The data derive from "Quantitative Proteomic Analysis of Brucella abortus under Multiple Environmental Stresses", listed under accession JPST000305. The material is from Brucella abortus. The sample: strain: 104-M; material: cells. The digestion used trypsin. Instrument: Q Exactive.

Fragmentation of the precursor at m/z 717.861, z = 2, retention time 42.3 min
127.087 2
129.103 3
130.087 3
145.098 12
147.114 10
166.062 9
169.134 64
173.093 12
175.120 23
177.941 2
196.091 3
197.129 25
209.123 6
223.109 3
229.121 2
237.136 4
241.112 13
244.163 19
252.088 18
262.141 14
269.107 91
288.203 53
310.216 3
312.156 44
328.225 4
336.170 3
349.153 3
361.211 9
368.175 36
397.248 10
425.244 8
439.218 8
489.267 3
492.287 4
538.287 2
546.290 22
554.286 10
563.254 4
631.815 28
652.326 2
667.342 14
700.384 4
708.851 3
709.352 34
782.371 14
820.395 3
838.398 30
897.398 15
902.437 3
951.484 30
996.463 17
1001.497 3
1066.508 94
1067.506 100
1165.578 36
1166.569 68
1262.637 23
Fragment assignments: {"y_1 +K": 147.11, "y_2 +D": 262.14, "y_3 +V": 361.21, "y_4 +Q": 489.27, "y_5 +G": 546.29, "y_6 +Y": 709.35, "y_7 +E": 838.40, "y_8 +L": 951.48, "y_9 +D": 1066.51, "y_10 +V": 1165.58, "y_11 +P": 1262.64, "y_11(2+)": 631.82, "b_2 +AT": 173.09, "y_1-H2O": 129.10, "y_1-NH3": 130.09, "y_7-H2O": 820.40, "a_2": 145.10, "p-H2O(2+)": 708.85, "int. PVD": 312.16, "int. YGQ": 349.15, "int. PVDL": 425.24, "int. PVDLE": 554.29, "y_9 13C": 1067.51}
Rank 1: ATPVDLEYGQVDK
Assignment confidence: 99%
Modified residues: none; Matched intensity: 49%; Bond coverage: 11 of 12